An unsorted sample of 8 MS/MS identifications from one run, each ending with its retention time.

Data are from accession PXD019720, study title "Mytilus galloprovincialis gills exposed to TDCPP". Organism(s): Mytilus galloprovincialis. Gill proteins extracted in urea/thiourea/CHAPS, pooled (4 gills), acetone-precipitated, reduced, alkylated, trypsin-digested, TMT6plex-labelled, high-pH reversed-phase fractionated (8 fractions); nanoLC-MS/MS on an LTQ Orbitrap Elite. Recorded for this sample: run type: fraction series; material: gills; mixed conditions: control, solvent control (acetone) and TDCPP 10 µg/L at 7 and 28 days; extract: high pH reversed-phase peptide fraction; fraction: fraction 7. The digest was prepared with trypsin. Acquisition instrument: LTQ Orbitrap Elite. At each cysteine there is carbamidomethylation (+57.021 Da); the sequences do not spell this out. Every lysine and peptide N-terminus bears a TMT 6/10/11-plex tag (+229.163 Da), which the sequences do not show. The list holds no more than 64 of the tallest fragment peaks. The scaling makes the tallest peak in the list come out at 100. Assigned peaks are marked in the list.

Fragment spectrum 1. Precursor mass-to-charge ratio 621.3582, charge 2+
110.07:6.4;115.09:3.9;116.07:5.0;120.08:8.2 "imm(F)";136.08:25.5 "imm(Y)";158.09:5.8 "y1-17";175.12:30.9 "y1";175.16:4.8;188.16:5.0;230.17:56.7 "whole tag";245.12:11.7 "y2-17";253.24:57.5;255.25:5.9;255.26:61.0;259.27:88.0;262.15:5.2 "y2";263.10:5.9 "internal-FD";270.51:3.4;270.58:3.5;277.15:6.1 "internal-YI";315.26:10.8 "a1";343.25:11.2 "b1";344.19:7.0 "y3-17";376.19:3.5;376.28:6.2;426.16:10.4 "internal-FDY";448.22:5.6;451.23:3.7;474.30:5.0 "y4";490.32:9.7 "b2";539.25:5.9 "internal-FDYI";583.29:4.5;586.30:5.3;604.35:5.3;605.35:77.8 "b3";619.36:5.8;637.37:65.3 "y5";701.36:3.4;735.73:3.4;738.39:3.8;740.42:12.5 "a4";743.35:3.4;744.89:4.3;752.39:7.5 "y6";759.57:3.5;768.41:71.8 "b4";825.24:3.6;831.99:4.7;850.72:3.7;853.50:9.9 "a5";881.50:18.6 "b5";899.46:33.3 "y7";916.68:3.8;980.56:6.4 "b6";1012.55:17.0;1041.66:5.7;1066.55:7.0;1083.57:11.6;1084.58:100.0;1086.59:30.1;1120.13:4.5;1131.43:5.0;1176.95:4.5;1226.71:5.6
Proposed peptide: LFDYIVSR
Certainty: almost certain
Eluted at 160.9 min

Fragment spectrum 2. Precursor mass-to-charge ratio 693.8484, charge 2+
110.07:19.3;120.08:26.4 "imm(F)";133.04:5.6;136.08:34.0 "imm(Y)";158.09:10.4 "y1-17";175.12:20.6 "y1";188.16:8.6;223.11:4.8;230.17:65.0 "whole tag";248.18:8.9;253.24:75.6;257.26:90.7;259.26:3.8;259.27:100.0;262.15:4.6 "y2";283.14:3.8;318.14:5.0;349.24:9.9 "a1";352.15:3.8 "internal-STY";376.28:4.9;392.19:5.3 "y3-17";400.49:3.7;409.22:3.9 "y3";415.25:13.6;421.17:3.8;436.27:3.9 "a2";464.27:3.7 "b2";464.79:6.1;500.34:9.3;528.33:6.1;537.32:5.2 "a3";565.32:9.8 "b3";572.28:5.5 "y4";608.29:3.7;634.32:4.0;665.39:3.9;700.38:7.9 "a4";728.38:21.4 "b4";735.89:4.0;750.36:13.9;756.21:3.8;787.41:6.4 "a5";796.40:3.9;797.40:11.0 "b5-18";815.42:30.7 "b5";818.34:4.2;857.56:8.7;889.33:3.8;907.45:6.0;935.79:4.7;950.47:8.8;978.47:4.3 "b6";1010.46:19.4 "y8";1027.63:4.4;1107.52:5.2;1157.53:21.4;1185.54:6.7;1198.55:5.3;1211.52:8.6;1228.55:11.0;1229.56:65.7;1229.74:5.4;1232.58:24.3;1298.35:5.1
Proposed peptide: FSTYSYFSR
Certainty: almost certain
Eluted at 129.6 min

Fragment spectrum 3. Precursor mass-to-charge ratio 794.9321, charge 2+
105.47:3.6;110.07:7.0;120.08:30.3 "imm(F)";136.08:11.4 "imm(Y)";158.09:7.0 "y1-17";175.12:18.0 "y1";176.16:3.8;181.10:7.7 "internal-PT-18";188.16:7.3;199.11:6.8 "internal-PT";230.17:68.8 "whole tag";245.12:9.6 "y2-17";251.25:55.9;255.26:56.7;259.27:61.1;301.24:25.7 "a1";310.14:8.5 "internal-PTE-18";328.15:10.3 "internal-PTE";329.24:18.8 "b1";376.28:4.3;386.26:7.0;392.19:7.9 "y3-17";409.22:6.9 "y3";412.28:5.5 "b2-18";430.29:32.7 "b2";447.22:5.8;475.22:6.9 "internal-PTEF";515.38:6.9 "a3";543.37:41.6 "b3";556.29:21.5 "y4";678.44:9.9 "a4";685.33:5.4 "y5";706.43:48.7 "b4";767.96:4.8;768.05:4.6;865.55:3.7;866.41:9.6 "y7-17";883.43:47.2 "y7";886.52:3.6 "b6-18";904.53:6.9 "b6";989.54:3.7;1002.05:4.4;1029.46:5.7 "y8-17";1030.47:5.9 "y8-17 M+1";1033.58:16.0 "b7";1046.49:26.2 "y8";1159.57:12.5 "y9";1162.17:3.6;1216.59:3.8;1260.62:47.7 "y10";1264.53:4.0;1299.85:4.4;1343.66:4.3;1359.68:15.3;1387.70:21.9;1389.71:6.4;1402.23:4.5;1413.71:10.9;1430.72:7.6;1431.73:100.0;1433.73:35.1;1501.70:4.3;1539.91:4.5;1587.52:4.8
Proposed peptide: VTLYPTEFFSR
Certainty: almost certain
Eluted at 173.0 min

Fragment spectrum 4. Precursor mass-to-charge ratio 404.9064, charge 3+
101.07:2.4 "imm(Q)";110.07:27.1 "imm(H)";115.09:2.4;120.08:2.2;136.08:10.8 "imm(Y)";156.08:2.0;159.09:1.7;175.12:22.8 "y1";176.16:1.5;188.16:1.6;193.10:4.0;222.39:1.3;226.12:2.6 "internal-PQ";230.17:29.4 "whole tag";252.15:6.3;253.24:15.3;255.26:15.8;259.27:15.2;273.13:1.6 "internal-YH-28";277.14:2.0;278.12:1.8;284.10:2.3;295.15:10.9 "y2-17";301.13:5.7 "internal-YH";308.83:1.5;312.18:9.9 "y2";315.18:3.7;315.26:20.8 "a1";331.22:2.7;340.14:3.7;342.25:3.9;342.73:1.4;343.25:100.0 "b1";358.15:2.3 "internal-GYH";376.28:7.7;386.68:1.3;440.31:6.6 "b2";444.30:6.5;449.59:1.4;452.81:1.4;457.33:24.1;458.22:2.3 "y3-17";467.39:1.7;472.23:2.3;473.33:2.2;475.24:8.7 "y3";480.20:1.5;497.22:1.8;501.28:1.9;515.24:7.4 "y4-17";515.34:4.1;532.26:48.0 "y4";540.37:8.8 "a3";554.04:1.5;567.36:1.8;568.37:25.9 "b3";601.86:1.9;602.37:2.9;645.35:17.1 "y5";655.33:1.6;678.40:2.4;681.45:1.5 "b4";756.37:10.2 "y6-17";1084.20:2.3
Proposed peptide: LPQIGYHR
Certainty: almost certain
Eluted at 84.3 min

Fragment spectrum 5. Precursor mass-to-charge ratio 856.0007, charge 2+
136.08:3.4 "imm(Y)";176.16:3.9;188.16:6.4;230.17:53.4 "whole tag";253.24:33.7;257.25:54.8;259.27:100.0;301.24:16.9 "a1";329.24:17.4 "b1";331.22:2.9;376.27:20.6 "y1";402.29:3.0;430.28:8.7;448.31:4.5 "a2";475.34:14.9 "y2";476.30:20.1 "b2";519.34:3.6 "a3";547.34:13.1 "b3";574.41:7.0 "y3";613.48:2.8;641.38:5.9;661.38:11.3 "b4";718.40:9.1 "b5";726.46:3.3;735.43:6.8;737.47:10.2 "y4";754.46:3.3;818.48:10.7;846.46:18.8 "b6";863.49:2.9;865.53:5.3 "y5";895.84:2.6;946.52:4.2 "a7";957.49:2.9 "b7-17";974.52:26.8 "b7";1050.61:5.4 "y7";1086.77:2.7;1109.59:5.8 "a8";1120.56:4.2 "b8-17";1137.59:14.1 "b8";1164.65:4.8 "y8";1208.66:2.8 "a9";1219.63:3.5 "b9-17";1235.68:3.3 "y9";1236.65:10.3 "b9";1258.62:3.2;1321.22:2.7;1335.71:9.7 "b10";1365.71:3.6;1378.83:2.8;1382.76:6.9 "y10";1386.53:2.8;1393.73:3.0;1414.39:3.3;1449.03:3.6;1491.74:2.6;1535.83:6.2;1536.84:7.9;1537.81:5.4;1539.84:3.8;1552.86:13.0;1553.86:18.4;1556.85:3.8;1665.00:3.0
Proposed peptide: VFANGQQYVVK
Certainty: almost certain
Eluted at 122.2 min

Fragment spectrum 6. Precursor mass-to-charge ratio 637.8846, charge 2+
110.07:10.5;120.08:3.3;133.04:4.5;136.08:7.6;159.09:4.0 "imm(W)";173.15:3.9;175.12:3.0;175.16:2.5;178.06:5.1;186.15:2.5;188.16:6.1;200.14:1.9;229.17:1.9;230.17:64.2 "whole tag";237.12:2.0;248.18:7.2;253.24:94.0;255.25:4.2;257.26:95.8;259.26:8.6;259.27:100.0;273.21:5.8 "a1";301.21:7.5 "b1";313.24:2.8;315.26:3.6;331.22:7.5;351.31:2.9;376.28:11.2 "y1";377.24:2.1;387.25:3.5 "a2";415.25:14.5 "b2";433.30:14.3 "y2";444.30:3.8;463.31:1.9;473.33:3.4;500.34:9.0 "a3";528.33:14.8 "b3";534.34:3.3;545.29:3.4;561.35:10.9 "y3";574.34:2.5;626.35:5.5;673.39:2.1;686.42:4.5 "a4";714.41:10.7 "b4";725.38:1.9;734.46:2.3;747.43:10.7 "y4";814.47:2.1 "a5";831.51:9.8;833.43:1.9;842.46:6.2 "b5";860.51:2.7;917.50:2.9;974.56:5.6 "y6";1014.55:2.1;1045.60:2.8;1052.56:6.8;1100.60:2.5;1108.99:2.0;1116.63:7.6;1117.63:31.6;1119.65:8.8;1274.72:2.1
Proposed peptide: ANLWQGK
Certainty: almost certain
Eluted at 104.8 min

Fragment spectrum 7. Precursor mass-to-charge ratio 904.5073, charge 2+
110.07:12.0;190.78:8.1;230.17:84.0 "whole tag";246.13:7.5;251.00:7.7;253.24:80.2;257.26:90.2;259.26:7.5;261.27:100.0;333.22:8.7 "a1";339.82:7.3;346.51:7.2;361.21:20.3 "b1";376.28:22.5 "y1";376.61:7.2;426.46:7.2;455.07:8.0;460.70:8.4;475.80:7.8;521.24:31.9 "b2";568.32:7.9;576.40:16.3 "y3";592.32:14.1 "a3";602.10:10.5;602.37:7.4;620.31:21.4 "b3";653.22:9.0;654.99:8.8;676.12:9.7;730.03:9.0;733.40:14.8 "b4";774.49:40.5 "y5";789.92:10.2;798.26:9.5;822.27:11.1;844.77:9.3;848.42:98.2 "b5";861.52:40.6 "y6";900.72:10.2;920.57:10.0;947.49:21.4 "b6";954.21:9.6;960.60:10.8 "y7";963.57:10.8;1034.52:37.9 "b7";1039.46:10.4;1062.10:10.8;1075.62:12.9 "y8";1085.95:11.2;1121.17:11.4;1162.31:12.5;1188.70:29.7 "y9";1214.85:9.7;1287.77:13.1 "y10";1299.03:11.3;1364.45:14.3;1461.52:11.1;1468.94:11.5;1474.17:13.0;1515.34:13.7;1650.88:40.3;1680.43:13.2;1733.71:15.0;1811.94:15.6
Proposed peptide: MCVLDVSPTSLK
Certainty: almost certain
Eluted at 156.2 min

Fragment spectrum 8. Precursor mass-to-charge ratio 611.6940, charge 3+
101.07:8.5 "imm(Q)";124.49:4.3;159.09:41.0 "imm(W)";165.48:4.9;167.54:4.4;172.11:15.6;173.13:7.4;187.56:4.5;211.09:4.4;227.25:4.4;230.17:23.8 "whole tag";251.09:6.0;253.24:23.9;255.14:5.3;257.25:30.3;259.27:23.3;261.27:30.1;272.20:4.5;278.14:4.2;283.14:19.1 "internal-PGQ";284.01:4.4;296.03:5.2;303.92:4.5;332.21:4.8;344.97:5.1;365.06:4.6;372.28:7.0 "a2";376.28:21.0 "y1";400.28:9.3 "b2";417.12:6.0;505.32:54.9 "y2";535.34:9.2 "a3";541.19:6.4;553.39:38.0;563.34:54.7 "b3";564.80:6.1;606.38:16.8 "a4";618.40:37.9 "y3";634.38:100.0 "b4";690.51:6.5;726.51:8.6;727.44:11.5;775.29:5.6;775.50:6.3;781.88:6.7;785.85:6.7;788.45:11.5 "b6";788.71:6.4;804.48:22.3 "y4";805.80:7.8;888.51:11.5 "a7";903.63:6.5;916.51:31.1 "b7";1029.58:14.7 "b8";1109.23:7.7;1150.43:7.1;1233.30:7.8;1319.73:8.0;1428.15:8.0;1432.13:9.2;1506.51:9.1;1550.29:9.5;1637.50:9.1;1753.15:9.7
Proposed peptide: GLYAPGQLWLEK
Certainty: almost certain
Eluted at 171.2 min